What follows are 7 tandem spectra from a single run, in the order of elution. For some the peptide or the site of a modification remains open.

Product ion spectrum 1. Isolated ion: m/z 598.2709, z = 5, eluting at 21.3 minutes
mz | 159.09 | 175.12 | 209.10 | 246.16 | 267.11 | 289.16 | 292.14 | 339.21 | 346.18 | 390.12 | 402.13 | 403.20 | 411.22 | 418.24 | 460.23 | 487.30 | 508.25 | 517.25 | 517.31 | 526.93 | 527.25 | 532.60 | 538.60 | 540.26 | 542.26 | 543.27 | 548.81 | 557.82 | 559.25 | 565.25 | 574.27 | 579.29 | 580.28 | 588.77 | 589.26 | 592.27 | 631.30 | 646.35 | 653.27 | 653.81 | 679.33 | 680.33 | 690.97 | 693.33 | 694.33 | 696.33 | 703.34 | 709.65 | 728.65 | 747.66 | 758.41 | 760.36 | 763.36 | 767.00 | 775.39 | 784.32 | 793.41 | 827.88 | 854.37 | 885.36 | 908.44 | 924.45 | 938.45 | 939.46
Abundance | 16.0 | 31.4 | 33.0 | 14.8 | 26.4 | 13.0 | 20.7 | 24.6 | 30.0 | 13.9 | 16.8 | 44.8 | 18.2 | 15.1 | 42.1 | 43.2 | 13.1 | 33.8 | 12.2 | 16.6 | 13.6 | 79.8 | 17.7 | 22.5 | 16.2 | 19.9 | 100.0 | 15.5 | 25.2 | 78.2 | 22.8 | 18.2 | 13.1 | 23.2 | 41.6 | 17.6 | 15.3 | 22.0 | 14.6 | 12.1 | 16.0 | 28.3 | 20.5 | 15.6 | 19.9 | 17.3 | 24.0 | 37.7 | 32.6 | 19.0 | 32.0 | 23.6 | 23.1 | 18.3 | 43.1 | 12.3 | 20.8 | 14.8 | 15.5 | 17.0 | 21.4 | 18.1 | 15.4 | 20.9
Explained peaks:
175.12	y1 +R
289.16	y3 +GG
346.18	y4 +G
403.20	y5 +G
460.23	y6 +G
517.25	y7 +G
574.27	y8 +G
631.30	y9 +G
209.10	b2 +AH
390.12	b3 +T(ph)
709.65	b22+++
728.65	b23+++ +G
747.66	b24+++ +G
292.14	b3-H3PO4
Shortlist:
#1 AHT(ph)PTPGIYMGRPTHSGGGGGGGGGGGGGGGGGGR as its M+2 isotope [85%]

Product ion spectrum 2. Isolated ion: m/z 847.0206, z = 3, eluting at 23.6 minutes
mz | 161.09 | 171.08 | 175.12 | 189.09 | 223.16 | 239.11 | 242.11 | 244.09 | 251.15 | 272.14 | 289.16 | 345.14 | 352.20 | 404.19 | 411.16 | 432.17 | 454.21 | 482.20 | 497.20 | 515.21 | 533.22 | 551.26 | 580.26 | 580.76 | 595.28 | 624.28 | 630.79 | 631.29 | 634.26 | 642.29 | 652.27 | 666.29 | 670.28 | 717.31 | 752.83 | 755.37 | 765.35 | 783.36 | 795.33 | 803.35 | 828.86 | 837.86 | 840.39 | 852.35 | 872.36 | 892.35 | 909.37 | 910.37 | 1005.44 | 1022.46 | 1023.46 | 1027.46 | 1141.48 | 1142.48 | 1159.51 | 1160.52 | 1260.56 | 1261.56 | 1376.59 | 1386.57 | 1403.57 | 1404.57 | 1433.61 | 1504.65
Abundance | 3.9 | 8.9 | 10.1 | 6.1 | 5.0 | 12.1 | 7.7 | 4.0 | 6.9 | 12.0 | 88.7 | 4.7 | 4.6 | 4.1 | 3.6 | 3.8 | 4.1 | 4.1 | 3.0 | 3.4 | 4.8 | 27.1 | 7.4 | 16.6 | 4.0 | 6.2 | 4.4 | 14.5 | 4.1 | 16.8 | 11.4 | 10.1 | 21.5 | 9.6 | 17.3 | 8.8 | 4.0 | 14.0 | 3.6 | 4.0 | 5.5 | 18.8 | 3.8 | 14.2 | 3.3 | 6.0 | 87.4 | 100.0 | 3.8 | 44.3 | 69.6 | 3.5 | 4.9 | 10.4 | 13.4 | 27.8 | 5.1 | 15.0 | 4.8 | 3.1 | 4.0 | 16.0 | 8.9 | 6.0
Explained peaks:
1022.46	y8
189.09	b2 +ST
432.17	b5 +AGD
533.22	b6 +T
670.28	b7 +H
783.36	b8 +L
840.39	b9 +G
1141.48	b12 +GED
1403.57	b14 +FD
1005.44	y8-NH3
171.08	b2-H2O
242.11	b3-H2O
515.21	b6-H2O
652.27	b7-H2O
765.35	b8-H2O
828.86	b16-NH3++
161.09	a2
642.29	a7
755.37	a8
Shortlist:
#1 STAGDTHLGGEDFDNRMVS(ph)HLAE [90%]

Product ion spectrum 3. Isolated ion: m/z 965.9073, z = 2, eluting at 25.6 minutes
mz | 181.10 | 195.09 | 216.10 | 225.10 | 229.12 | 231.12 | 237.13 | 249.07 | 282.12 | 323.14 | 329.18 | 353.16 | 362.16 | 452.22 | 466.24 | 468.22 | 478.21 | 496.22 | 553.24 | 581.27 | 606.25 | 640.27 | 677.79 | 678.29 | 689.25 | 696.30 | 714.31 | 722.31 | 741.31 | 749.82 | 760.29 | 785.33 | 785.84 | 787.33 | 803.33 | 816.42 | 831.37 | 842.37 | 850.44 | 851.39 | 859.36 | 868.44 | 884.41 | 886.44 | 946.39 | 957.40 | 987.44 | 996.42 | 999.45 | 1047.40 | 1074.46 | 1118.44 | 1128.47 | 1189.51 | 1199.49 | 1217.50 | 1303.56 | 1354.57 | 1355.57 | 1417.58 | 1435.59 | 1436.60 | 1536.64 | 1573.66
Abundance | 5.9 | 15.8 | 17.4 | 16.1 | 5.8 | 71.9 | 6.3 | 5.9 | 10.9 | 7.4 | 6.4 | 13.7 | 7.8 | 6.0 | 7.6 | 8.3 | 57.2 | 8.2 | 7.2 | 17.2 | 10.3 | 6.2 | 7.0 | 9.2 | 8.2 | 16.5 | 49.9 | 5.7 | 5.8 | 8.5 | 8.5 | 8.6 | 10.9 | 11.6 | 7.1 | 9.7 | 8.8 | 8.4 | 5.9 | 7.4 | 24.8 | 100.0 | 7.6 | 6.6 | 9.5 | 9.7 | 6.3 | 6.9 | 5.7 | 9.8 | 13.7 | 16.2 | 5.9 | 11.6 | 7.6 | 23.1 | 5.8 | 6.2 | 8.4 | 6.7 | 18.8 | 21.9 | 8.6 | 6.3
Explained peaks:
249.07	y2 +DD
362.16	y3 +L
714.31	y7
884.41	y9 +AV
999.45	y10 +N(deam)
1435.59	y14
496.22	b4
553.24	b5 +G
640.27	b6 +S
803.33	b7 +Y
1047.40	b9 +EN(deam)
1118.44	b10 +A
1217.50	b11 +V
1354.57	b12 +H
677.79	b12++
749.82	b14++ +SG
785.33	b15++ +A
696.30	y7-H2O
1417.58	y14-H2O
842.37	y16-NH3++
478.21	b4-H2O
1199.49	b11-H2O
468.22	a4
1189.51	a11
957.40	precursor-NH3++
216.10	internal SGA
282.12	internal HGS
329.18	internal SGAL
353.16	internal HSGA
678.29	b12++ iso1
785.84	b15++ iso1
1355.57	b12 iso1
1436.60	y14 iso1
Shortlist:
#1 DDKHGSYEN(deam)AVHSGALDD [99%]

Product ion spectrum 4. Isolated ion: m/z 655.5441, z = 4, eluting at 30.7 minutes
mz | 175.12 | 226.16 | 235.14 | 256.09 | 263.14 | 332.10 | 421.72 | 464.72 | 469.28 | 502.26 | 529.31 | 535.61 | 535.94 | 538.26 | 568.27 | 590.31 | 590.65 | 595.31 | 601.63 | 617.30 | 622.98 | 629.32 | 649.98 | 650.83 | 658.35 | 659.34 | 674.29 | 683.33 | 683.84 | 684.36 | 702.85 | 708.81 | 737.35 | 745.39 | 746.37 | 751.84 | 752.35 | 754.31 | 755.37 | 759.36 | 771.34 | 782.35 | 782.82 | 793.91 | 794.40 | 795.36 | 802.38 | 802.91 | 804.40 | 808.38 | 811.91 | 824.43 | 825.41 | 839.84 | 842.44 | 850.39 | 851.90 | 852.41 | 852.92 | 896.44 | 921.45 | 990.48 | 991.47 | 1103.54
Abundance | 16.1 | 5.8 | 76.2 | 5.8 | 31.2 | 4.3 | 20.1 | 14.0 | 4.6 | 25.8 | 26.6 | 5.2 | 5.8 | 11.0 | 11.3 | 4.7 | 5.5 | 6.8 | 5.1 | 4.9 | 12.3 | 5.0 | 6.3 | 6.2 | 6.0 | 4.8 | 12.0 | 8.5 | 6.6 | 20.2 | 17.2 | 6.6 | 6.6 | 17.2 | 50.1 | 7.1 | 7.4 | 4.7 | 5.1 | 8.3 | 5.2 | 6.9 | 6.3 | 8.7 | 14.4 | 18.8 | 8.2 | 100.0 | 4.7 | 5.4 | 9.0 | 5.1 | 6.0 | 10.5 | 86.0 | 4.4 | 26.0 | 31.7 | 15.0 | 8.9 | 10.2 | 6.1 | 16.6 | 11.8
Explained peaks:
175.12	y1 +R
529.31	y4 +PKE
658.35	y5 +E
745.39	y6 +S
842.44	y7 +P
421.72	y7++
808.38	y14++
674.29	b12++
754.31	b13++ +C(cam)
782.82	b14++ +G
839.84	b15++ +N
824.43	y7-H2O
825.41	y7-NH3
256.09	b3-H2O
332.10	internal C(cam)GN
Shortlist:
#1 DSAQKDDMIVEDC(cam)GNVPSEPKER [40%]

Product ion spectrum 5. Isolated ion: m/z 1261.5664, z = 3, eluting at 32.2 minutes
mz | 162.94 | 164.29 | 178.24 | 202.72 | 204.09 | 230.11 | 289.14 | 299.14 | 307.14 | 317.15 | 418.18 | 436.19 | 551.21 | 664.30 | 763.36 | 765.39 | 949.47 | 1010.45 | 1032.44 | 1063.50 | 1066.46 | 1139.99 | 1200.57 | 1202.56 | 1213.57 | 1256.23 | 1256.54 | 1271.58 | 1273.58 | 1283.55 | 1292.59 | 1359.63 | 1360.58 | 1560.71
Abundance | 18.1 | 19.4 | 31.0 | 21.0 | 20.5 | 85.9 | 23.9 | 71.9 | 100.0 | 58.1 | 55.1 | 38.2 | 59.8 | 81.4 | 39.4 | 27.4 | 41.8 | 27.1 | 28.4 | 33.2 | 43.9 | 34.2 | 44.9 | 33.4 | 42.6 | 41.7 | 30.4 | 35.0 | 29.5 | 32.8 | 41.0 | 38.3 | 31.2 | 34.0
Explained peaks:
307.14	y2 +C(cam)K
436.19	y3 +E
551.21	y4 +D
664.30	y5 +I
763.36	y6 +V
949.47	y8 +SV
1063.50	y9 +N
1200.57	y10 +H
1271.58	y11 +A
230.11	b2 +TQ
317.15	b3 +S
1066.46	b9
1359.63	b11 +HR
1256.54	b21++
1360.58	b23++ +AH
418.18	y3-H2O
299.14	b3-H2O
1283.55	b22-NH3++
Shortlist:
#1 TQSIYDDKN(deam)HRESNSNQC(cam)VYAAHNSVVIDEC(cam)K [15%]
#2 TQSIYDDKNHRESNSN(deam)QC(cam)VYAAHNSVVIDEC(cam)K [10%]
#3 TQSIYDDKNHRESN(deam)SNQC(cam)VYAAHNSVVIDEC(cam)K [10%]

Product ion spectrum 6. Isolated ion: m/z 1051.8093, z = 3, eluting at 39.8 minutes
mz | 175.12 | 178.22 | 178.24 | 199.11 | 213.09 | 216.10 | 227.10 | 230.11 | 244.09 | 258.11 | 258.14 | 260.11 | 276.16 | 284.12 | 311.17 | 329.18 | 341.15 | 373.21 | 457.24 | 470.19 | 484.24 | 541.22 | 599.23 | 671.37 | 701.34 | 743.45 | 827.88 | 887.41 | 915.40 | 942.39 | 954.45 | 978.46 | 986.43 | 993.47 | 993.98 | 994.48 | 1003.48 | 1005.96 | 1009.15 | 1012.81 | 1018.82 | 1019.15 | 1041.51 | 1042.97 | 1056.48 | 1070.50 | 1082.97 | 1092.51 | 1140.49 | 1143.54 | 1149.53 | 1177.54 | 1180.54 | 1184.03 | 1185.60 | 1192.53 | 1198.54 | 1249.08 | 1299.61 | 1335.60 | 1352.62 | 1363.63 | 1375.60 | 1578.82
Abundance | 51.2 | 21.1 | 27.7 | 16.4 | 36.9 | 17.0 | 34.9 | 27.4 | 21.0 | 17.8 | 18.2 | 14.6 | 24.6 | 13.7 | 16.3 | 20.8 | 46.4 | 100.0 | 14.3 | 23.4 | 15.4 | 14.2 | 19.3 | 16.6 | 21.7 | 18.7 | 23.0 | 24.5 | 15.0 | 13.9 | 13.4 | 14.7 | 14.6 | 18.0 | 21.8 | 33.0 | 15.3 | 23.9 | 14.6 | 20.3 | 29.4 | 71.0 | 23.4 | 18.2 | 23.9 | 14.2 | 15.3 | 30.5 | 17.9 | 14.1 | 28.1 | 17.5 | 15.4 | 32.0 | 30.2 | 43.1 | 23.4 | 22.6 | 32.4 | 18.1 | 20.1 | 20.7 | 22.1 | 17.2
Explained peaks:
276.16	y2 +EK
373.21	y3 +P
701.34	y6 +QAE
887.41	y8 +AD
1185.60	y11 +GLK
942.39	y17++
284.12	b3 +APD
541.22	b5 +QE
1198.54	b11
258.14	y2-H2O
484.24	y4-H2O
978.46	y19-H3PO4++
1180.54	b11-H2O
1177.54	b23-H3PO4++
1018.82	precursor-H3PO4+++
311.17	internal NTL-H2O
329.18	internal NTL
341.15	internal PDQ
470.19	internal PDQE
599.23	internal PDQEE
1019.15	precursor-H3PO4+++ iso1
Shortlist:
#1 APDQEETNTLVANT(ph)SNSN(deam)GLKADQAEPEK as its M+1 isotope [30%]
#2 APDQEETNTLVANTS(ph)NSNGLKADQAEPEK as its M+2 isotope [15%]
#3 APDQEETNTLVANTSNS(ph)NGLKADQAEPEK as its M+2 isotope [15%]
#4 APDQEETNTLVANT(ph)SNSNGLKADQAEPEK as its M+2 isotope [10%]

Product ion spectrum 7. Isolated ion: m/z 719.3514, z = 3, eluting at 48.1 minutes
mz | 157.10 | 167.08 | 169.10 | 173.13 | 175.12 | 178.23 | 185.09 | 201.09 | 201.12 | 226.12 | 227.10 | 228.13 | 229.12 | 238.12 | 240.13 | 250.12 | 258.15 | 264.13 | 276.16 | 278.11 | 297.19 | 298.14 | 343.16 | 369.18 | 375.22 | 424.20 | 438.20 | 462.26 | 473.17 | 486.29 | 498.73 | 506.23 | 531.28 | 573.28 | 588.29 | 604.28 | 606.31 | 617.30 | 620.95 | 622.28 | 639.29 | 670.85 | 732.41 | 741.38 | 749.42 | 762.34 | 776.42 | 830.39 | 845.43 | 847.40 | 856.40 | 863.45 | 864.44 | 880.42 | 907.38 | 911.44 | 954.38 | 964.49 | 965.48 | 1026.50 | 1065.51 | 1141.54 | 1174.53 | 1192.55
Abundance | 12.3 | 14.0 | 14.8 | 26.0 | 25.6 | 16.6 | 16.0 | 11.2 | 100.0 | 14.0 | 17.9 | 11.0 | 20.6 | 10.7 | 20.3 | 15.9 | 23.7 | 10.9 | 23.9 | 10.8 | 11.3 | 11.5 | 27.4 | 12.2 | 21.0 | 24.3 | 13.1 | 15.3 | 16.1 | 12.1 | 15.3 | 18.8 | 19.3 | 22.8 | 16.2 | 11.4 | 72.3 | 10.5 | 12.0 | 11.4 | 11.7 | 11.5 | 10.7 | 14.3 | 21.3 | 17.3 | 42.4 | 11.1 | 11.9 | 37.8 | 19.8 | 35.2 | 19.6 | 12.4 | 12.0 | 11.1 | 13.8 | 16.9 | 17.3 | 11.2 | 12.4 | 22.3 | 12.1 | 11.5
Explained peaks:
276.16	y2 +EK
375.22	y3 +V
462.26	y4 +S
606.31	y6 +GS
776.42	y8 +GI
863.45	y9 +S
964.49	y10 +T
229.12	b2 +DL
343.16	b3 +N
506.23	b4 +Y
1192.55	b11
258.15	y2-H2O
531.28	y5-H2O
588.29	y6-H2O
845.43	y9-H2O
639.29	y14-NH3++
1174.53	b11-H2O
201.12	a2
228.13	internal LN
250.12	internal NY-CO
278.11	internal NY
965.48	y10 iso1
Shortlist:
#1 DLNYLKDGN(deam)GTTSGIGSSVEK [90%]

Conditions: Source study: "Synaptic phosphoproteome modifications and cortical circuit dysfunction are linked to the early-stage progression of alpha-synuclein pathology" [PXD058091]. The biological source of the sample is Mus musculus. The protease used was trypsin. Acquisition: HCD on Orbitrap Fusion Lumos.